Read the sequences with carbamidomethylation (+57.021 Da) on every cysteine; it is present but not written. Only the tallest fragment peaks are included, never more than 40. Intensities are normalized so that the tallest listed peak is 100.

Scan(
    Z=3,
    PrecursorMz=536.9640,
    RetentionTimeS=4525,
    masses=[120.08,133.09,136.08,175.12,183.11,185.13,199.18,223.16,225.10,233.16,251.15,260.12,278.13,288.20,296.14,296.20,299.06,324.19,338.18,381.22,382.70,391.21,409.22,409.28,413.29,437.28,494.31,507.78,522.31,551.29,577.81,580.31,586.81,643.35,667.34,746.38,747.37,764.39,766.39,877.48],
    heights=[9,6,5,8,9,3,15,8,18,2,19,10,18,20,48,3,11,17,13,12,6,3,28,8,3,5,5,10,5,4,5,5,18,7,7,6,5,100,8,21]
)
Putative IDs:
  (pyro)-QVLIASHLPSYELR [0.99]
Modified residues: cyclisation to pyroglutamate on the N-terminus | Molecular formula: C74H117N19O21 | Theoretical neutral mass: 1607.8671 Da | Explained intensity: 83% | Backbone bonds with an ion: 10 of 13 | Measured neutral mass: 1607.870 Da | Order not fixed by the main ion series: Q1-L3, Y11-E12
Labelled peaks: 175.12 y1, 288.20 y2, 580.31 y4, 667.34 y5, 764.39 y6, 382.70 y6^2, 877.48 y7, 507.78 y8^2, 551.29 y9^2, 586.81 y10^2, 643.35 y11^2, 324.19 b3, 437.28 b4, 746.38 y6-H2O, 747.37 y6-NH3, 577.81 y10-H2O^2, 183.11 a2, 296.20 a3, 409.28 a4, 185.13 int. IA, 223.16 int. HL-CO, 225.10 int. SH, 251.15 int. HL, 278.13 int. ASH-H2O, 296.14 int. ASH, 338.18 int. SHL, 409.22 int. IASH, 136.08 imm(Y)

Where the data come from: This sample is of Homo sapiens origin. Experimental condition: method: LC-MS/MS Q Exactive. Digestion protease: trypsin. Fragmentation | HCD.